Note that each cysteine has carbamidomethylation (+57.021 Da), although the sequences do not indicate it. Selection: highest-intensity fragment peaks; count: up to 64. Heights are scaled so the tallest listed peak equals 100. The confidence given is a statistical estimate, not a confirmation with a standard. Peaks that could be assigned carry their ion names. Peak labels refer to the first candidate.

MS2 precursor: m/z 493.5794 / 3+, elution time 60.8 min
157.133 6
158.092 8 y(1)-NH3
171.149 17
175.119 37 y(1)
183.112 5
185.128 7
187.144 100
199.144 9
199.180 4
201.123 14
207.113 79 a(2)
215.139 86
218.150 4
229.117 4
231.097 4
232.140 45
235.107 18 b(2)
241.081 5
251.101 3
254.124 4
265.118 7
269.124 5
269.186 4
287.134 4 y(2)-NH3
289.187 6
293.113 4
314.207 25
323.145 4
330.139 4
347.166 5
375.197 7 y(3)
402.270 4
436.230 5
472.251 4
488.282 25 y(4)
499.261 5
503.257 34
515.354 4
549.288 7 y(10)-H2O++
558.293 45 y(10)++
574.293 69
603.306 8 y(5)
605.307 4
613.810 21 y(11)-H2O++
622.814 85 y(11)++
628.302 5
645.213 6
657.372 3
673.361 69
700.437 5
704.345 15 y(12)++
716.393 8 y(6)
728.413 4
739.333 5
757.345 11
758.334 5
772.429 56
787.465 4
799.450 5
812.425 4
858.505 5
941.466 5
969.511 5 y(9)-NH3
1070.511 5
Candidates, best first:
1. AYEEGGRLDLAER (99%)
Chemical formula: C62H99N19O23
Monoisotopic mass: 1477.7161 Da
Error: +0.2 ppm
Bonds covered: 8 of 12
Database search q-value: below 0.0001
Taxon: Ruegeria pomeroyi
Order taken from the database: E4-R7, A11-E12
Further peaks fit a co-eluting peptide: TLVVAGVDGR, 2+, precursor 493.78. Ions: b(2) 215.139, y(2) 232.140, b(3) 314.207, y(3) 347.166, y(5) 503.257, y(6) 574.293, y(7) 673.361, y(8) 772.429

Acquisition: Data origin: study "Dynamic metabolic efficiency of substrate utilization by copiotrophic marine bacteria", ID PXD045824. Organisms in this study: Alteromonas macleodii and Ruegeria pomeroyi DSS-3. Conditions of this sample: strain: DSS-3; material: cells; medium: acetate. Protease used: trypsin. Measured on Orbitrap Fusion.